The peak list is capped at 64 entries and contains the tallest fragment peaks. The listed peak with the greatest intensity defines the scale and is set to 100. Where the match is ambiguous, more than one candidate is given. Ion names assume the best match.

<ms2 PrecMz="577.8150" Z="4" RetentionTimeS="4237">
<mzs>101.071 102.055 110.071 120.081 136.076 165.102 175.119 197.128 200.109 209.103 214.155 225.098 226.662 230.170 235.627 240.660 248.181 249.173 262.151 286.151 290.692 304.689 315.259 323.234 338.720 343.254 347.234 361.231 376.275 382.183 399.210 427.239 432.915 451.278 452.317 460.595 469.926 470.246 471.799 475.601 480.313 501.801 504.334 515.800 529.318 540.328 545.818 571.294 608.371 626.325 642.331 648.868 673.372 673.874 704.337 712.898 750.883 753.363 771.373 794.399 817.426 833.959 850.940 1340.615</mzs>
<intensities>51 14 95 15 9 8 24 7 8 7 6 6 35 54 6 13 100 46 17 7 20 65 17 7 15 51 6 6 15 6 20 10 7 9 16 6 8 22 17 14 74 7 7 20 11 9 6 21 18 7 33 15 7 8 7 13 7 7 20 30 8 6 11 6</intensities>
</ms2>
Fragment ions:
immonium Q: 101.071
immonium E: 102.055
immonium H: 110.071
y1: 175.119
y3++: 200.109
cleaved tag: 230.170
y4++: 235.627
y2: 262.151
y5++: 286.151
y3-NH3: 382.183
y3: 399.210
y4: 470.246
y5: 571.294
y6: 642.331
y7-H2O: 753.363
y7: 771.373
b13++: 833.959
y13-H2O: 1340.615
Leading candidate: TK[+229.1629]LHQLSGSDQLEATAHSR
Confidence in the match: good
Modifications: a TMT 6/10/11-plex tag on K2
Molecular formula: C94[13C]4H163N30[15N]O33
Theoretical neutral mass: 2307.2134 Da
Error: +7.6 ppm
Matched intensity: 34%
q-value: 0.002
Protein: C-Jun-amino-terminal kinase-interacting protein 4 (Spag9, Q58A65)
Location: 177-195
Protein's organism: Mus musculus
Residues whose order the peaks leave open: T1-L12

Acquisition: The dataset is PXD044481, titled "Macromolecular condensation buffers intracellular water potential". The origin of the sample is Mus musculus. Sample conditions: material: primary lung fibroblasts; tmt channels: control, hypoosmotic, hyperosmotic, low temperature, high temperature (duplicates) mixed in one run. The digesting enzyme was trypsin. Peptides were fragmented with HCD and the spectra were recorded on Q Exactive.